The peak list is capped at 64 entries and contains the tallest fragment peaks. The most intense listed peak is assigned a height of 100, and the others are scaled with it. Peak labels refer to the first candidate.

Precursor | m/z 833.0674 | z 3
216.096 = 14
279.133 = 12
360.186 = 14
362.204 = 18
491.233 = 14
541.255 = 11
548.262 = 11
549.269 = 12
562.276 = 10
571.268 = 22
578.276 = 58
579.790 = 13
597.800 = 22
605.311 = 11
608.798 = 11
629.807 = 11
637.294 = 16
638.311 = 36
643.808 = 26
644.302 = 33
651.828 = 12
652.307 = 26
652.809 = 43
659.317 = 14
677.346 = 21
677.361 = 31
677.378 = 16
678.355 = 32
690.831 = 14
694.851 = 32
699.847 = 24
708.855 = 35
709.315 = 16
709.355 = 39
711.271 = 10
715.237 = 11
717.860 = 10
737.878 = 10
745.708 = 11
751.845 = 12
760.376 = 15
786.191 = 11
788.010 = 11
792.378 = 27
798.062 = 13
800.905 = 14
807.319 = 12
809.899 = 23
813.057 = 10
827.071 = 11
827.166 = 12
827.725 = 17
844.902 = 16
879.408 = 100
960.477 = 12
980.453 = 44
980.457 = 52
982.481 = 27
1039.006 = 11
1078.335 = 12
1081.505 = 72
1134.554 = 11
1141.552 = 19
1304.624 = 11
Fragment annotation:
* 362.20 = y4
* 578.28 = y6
* 677.35 = y7
* 792.38 = y8
* 879.41 = y9
* 980.45 = y10
* 1081.51 = y11
* 541.26 = y11++
* 597.80 = y12++
* 1141.55 = y22++
* 216.10 = b2
* 982.48 = b9
* 652.31 = b12++
* 708.86 = b13++
* 809.90 = b15++
* 960.48 = b18++
* 699.85 = b13-H2O++
* 800.91 = b15-H2O++
* 844.90 = b16-NH3++
* 827.07 = prec-H2O+++
* 709.36 = b13++ isotope
Match: TNPTHVGQFGTYITTSDVSEGSAK, 0.90
PTMs: none
Error: +1.4 ppm
Matched intensity: 47%
Protein's organism: Chaetomium globosum
Residues whose order the peaks leave open: T1-N2, P3-F9, G10-Y12, S19-E20, G21-K24

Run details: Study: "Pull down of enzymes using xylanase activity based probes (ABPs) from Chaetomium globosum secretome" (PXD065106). The analysed material came from Chaetomium globosum. Activity-based probe pull-down of xylanases from the secretome of Chaetomium globosum grown on arabinoxylan. Biotinylated probe 3-Bio was compared with a DMSO control to find arabinoxylan-specific xylanases by streptavidin enrichment and LC-MS/MS. Sample conditions: material: secretome; medium: Mandels medium with 10 g/L arabinoxylan; extract: streptavidin bead pull-down, tryptic digest. Proteins were subjected to digestion with trypsin. Spectra were acquired on timsTOF HT.